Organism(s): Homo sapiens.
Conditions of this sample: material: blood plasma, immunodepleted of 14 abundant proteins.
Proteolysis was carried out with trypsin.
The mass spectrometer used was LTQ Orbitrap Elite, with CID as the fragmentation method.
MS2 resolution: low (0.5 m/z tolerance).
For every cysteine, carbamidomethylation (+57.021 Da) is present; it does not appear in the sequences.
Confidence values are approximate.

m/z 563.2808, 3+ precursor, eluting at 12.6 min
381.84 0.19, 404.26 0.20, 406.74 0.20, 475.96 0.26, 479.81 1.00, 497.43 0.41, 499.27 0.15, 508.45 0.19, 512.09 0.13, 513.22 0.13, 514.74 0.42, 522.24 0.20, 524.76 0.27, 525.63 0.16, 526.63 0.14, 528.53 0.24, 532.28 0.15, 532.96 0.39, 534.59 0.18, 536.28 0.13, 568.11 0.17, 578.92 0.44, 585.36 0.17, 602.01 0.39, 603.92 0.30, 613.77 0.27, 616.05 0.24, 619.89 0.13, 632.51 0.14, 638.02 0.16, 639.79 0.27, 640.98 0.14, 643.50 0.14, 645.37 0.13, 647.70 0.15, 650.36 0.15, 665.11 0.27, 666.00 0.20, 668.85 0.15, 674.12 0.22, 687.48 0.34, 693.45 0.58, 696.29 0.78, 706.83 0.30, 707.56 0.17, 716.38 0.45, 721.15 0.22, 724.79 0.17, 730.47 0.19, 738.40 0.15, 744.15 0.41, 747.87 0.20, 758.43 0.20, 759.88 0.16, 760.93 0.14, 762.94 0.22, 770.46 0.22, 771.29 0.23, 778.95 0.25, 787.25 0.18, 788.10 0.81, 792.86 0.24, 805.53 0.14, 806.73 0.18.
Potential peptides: {"LS[Formyl]EKHEGSFIQGAEK": "40%", "LSEKHEGS[Formyl]FIQGAEK": "25%", "[Formyl]-LSEKHEGSFIQGAEK": "20%", "none of these": "15%"}
The peaks do not settle the modification site.
Species: Homo sapiens
Neutral mass: 1686.821 Da
Interpreted peaks (top candidate): 404.26 [y4], 514.74 [b14^3+], 522.24 [b9^2+], 532.28 [y5], 578.92 [b10^2+], 602.01 [y11^2+], 645.37 [y6], 706.83 [b13^2+], 730.47 [y13^2+], 788.10 [y14^2+]